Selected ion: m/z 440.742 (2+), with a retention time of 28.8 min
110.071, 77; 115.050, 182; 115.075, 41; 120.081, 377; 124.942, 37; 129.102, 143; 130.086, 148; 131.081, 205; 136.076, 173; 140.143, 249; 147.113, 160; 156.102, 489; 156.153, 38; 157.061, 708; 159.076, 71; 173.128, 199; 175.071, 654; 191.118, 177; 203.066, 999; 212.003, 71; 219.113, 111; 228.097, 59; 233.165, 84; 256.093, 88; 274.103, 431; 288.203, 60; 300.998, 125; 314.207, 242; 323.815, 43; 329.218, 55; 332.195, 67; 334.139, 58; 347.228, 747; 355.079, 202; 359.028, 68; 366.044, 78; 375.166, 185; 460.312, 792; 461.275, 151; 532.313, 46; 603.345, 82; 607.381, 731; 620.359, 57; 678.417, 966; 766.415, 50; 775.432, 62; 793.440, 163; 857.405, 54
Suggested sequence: SDAFLK[+72.0211]K
Est. probability: 75%
Lower-ranked matches: something else, 25%
Precursor neutral mass: 879.469 Da
Assigned peaks: 120.08 = Imm-F, 129.10 = y1-H2O, 130.09 = y1-NH3, 147.11 = y1, 175.07 = a2, 191.12 = int. AF-CO, 203.07 = b2, 219.11 = int. AF, 256.09 = b3-H2O, 274.10 = b3, 314.21 = int. LK[+72.0211], 329.22 = y2-H2O, 332.20 = int. AFL, 334.14 = int. DAF, 347.23 = y2, 460.31 = y3, 461.28 = int. FLK[+72.0211], 532.31 = int. AFLK[+72.0211], 607.38 = y4, 678.42 = y5, 775.43 = y6-H2O, 793.44 = y6

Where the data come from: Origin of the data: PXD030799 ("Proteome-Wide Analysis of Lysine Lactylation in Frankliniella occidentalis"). Sampled organism(s): Frankliniella sp. BIOUG14947-G11. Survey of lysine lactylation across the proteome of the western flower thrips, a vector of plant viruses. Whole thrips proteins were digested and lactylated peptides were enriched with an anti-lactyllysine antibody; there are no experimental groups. Sample details: material: whole insect; extract: anti-lactyllysine immunoaffinity enrichment. Digestion protease: trypsin. The peptide ions were fragmented by HCD; the mass spectrometer was Q Exactive HF.